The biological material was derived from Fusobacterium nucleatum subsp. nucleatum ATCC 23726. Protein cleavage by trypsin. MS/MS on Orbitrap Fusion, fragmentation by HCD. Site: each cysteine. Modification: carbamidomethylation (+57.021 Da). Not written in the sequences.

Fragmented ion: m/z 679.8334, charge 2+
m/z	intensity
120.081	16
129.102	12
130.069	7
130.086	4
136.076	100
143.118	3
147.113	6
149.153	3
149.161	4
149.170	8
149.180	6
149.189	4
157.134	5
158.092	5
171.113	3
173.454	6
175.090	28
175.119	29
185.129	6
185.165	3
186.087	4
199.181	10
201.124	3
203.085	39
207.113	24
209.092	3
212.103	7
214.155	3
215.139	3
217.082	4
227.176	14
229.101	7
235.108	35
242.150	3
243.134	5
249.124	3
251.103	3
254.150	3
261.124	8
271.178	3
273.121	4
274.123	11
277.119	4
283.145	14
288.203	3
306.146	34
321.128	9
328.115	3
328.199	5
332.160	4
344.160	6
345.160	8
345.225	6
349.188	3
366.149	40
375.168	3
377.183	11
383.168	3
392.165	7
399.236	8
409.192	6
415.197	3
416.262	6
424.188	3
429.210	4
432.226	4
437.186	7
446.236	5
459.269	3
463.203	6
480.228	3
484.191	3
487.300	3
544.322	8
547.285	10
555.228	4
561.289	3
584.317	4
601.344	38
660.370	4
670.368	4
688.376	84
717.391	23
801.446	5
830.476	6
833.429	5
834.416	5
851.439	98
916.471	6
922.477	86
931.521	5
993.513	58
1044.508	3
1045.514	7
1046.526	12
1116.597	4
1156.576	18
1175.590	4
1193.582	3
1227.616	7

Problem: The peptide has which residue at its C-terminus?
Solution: R (arginine).

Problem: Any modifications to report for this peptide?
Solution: No modifications to list.

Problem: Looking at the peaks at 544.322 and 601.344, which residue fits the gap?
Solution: They sit 57.022 apart, and that matches glycine (G) (residue mass 57.021).

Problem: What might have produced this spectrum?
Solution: MAYAAYSGGAAGIR (99%)

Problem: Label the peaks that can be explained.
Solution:
| m/z | ion |
|---|---|
| 136.076 | imm Y |
| 143.118 | int GI-CO |
| 158.092 | y1-NH3 |
| 171.113 | int GI |
| 175.090 | a2 |
| 175.119 | y1 |
| 186.087 | int GGA |
| 203.085 | b2 |
| 207.113 | int AY-CO |
| 235.108 | int AY |
| 242.150 | int AGI |
| 251.103 | int YS |
| 271.178 | y2-NH3 |
| 273.121 | int SGGA |
| 288.203 | y2 |
| 306.146 | int AYA |
| 328.199 | y3-NH3 |
| 345.225 | y3 |
| 366.149 | b3 |
| 377.183 | int AYAA |
| 399.236 | y4-NH3 |
| 409.192 | a4 |
| 416.262 | y4 |
| 437.186 | b4 |
| 487.300 | y5 |
| 544.322 | y6 |
| 584.317 | y7-NH3 |
| 601.344 | y7 |
| 670.368 | y8-H2O |
| 688.376 | y8 |
| 833.429 | y9-H2O |
| 834.416 | y9-NH3 |
| 851.439 | y9 |
| 922.477 | y10 |
| 993.513 | y11 |
| 1156.576 | y12 |
| 1227.616 | y13 |
Further peaks fit a co-eluting peptide: IAEDTLGITPSSR (2+), giving b2 185.129, y4 446.236, y5 547.285, y6 660.370, y7 717.391, y8 830.476, y9 931.521, y11 1175.590